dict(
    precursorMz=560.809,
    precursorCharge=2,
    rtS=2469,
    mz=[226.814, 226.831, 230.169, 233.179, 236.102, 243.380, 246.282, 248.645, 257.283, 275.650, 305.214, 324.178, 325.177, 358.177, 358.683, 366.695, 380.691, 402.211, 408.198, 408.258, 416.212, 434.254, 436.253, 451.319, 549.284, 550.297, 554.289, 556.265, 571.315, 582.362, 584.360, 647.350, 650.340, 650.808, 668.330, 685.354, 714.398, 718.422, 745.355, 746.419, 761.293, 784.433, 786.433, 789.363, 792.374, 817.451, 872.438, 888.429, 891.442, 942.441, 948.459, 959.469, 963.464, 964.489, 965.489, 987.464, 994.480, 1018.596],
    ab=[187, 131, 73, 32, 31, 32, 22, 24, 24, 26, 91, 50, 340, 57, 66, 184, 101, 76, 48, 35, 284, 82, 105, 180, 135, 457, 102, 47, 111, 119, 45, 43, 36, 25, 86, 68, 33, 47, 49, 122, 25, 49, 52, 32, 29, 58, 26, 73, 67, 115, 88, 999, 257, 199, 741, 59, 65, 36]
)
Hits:
1. (tmtpro)-MNPVAER | 98%
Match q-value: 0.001 | Precursor neutral mass: 1119.603 Da | Residues whose order the peaks leave open: E6-R7
Ion assignments:
* 305.21 = cleaved tag
* 358.18 = y3-NH3
* 408.26 = a1
* 436.25 = b1
* 550.30 = b2
* 554.29 = y5-NH3
* 571.32 = y5
* 647.35 = b3
* 668.33 = y6-NH3
* 685.35 = y6
* 718.42 = a4
* 746.42 = b4
* 817.45 = b5

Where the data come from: Proteins were digested with trypsin. Note that the instrument was Orbitrap Fusion Lumos.